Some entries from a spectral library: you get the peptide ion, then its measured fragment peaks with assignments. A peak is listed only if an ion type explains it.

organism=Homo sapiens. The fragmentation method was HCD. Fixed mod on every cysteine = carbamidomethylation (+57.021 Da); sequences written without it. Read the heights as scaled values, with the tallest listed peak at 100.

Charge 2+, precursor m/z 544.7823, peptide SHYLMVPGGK
84.081 15 imm. K-NH3
86.097 11 imm. L/I
110.072 12 imm. H
129.102 13 y1-H2O
130.086 6 y1-NH3
136.076 6 imm. Y
147.113 8 y1
155.081 1 PG internal
186.124 6 y2-H2O
197.103 15 a2
204.135 11 y2
207.087 5 b2-H2O
212.104 2 PGG internal
225.098 100 b2
261.156 10 y3
277.153 9 YL internal
340.198 6 y4-H2O
358.208 95 y4
370.152 5 b3-H2O
388.161 26 b3
408.196 9 YLM internal
457.279 7 y5
501.252 14 b4
588.316 5 y6
632.289 6 b5
701.403 8 y7
864.467 11 y8
Confidence: secure

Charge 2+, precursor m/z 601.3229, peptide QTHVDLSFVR
110.072 40 imm. H
120.082 11 imm. F
175.120 38 y1
209.141 16 HV-CO internal
212.104 19 b2-H2O
237.136 8 HV internal
257.164 6 y2-NH3
349.164 11 b3-H2O
350.147 37 b3-NH3
449.217 4 b4-NH3
486.769 20 y8(2+)
508.289 21 y4
563.264 9 b5-H2O
564.245 13 b5-NH3
592.313 14 precursor-H2O(2+)
592.813 16 precursor-NH3(2+)
621.375 72 y5
719.381 3 y6-NH3
736.402 100 y6
835.473 67 y7
972.530 38 y8
Confidence: secure

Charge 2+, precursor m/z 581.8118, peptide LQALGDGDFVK
101.071 9 imm. Q
120.081 33 imm. F
129.102 19 y1-H2O
130.086 18 y1-NH3
143.118 7 LG-CO internal
147.113 32 y1
171.113 6 LG internal
214.156 5 a2
225.123 24 b2-NH3
242.150 100 b2
246.181 29 y2
296.160 7 b3-NH3
313.187 42 b3
393.249 14 y3
516.261 14 y10-H2O(2+)
565.298 25 y5
680.322 7 y6
737.346 54 y7
850.428 27 y8
921.467 74 y9
1032.495 11 y10-NH3
Confidence: secure

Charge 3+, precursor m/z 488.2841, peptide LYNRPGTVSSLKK
129.102 85 y1-H2O
130.086 11 y1-NH3
136.076 80 imm. Y
147.113 27 y1
242.186 5 LK internal
249.160 54 a2
271.151 6 NR internal
275.208 14 y2
277.155 6 b2
434.212 7 YNR internal
475.323 4 y4
562.358 16 y5
584.848 8 y11-H2O(2+)
593.848 91 y11(2+)
666.374 7 y12-H2O(2+)
666.873 12 y12-NH3(2+)
675.380 100 y12(2+)
784.412 2 b7-H2O
802.420 6 b7
916.546 8 y9
1047.555 8 a10
1075.555 15 b10
Confidence: secure

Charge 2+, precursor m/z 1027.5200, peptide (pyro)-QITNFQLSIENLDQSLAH
110.073 3 imm. H
120.082 4 imm. F
156.078 16 y1
197.131 3 a2
198.089 6 TN-H2O internal
216.100 24 TN internal
225.125 3 b2
227.116 13 y2
234.126 4 NF-CO internal
242.151 3 QL internal
262.121 4 NF internal
276.136 10 FQ internal
308.164 4 b3-H2O
326.173 11 b3
340.201 5 y3
363.169 8 TNF internal
390.180 8 NFQ internal
412.222 7 a4
422.207 8 b4-H2O
423.193 4 b4-NH3
427.234 15 y4
440.217 41 b4
491.228 7 TNFQ internal
538.268 8 y5-NH3
555.293 10 y5
559.293 13 a5
569.276 4 b5-H2O
587.287 100 b5
670.319 18 y6
697.334 3 b6-H2O
698.319 14 b6-NH3
715.347 14 b6
783.400 8 y7
810.419 3 b7-H2O
811.411 5 b7-NH3
828.431 29 b7
880.427 5 y8-NH3
897.450 24 y8
915.464 3 b8
1008.482 7 y9-H2O
1139.579 16 y10
1208.608 4 y11-H2O
1209.603 5 y11-H2O+i
1226.611 44 y11
1321.694 3 y12-H2O
1322.676 4 y12-NH3
1339.696 24 y12
1450.731 9 y13-NH3
1467.754 4 y13
Confidence: secure

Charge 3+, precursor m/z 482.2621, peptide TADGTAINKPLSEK
129.103 18 y1-H2O
130.087 9 y1-NH3
145.098 100 a2
147.114 10 y1
173.093 31 b2
201.124 8 LS internal
243.148 3 NK internal
256.094 22 DGT-H2O internal
258.147 7 y2-H2O
274.105 10 DGT internal
276.158 3 y2
288.121 3 b3
327.132 20 b4-H2O
345.143 10 b4
363.190 18 y3
427.221 3 PLSE internal
476.280 2 y4
500.297 7 y9(2+)
555.317 10 y5-H2O
573.328 51 y5
579.337 3 y11(2+)
628.340 2 y12-NH3(2+)
636.847 13 y12(2+)
672.362 2 y13(2+)
701.430 12 y6
798.440 7 y7-NH3
815.468 26 y7
928.558 14 y8
999.591 8 y9
Confidence: secure